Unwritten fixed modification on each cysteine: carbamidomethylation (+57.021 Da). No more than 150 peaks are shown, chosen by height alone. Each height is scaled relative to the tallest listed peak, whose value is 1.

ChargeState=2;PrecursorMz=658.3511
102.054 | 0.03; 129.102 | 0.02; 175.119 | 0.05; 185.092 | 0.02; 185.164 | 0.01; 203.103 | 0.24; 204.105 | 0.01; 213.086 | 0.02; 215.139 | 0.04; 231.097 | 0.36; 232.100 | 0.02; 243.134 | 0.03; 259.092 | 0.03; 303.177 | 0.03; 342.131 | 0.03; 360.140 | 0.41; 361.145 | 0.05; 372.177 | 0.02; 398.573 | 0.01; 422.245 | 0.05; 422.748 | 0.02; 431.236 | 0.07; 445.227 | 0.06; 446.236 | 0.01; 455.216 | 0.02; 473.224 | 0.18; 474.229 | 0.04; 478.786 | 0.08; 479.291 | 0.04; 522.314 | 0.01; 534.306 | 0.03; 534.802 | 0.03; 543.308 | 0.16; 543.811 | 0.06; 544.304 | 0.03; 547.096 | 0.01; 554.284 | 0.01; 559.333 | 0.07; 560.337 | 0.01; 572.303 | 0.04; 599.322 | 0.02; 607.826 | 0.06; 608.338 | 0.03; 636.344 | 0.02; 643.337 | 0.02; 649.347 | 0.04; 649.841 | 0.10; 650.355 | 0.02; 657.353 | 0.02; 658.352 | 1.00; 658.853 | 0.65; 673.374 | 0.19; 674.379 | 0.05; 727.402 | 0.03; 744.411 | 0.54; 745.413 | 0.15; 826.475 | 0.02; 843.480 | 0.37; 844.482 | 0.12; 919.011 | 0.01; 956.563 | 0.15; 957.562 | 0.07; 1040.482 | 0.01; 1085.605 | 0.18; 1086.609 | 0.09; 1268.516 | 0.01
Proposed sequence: TEELVANKQQR, 0.99
Mods: none | Chemical formula: C54H94N18O20 | Calculated mass: 1314.6892 Da | Precursor mass error: -1.2 ppm | Matched intensity: 94% | Cleavages seen: 10 of 10 | Protein match: Semenogelin-1 (SEMG1, P04279) | Protein's organism: Homo sapiens | Order not fixed by the main ion series: none
Fragment ions: {"102.05": "immonium E", "175.12": "y1", "203.10": "a2", "204.11": "a2 isotope", "213.09": "b2-H2O", "215.14": "int(EL-CO)", "231.10": "b2", "232.10": "b2 isotope", "243.13": "int(EL)", "259.09": "int(EE)", "303.18": "y2", "342.13": "b3-H2O", "360.14": "b3", "361.15": "b3 isotope", "372.18": "int(EEL)", "422.25": "y7^2+", "422.75": "y7^2+ isotope", "431.24": "y3", "445.23": "a4", "455.22": "b4-H2O", "473.22": "b4", "474.23": "b4 isotope", "478.79": "y8^2+", "479.29": "y8^2+ isotope", "534.31": "y9-H2O^2+", "543.31": "y9^2+", "543.81": "y9^2+ isotope", "554.28": "b5-H2O", "559.33": "y4", "560.34": "y4 isotope", "607.83": "y10^2+", "649.35": "p-H2O^2+", "649.84": "p-NH3^2+", "658.35": "p^2+", "658.85": "p^2+ isotope", "673.37": "y5", "674.38": "y5 isotope", "744.41": "y6", "745.41": "y6 isotope", "843.48": "y7", "844.48": "y7 isotope", "956.56": "y8", "957.56": "y8 isotope", "1085.61": "y9", "1086.61": "y9 isotope"}

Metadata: Sampled organism(s): Homo sapiens. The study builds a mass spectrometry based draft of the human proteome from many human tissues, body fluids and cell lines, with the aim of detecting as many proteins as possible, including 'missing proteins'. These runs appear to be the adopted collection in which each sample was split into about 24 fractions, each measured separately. The peptide ions were fragmented by HCD.